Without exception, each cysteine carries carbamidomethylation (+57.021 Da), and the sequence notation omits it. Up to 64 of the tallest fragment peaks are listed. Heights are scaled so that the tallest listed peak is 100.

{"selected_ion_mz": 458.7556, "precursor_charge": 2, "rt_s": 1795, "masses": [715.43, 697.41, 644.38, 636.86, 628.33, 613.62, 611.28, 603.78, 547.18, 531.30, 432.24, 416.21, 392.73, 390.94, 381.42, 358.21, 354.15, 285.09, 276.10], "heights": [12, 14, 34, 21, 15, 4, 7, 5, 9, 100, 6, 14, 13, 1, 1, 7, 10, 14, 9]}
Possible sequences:
1) GGSAIVWAR, probability 98%
Modifications: none
Mass error: +4.4 ppm
Explained intensity: 55%
Bond coverage: 4 of 8
Protein: Calcineurin-like phosphoesterase domain-containing protein (CHLRE_17g718800v5, A0A2K3CQ45)
Location: 285-293
Protein's organism: Chlamydomonas reinhardtii
Assignments:
y7-H2O++ 392.73
y3 432.24
y4 531.30
y5 644.38
y6 715.43

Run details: The protease here was trypsin. Analysis was carried out on Q Exactive.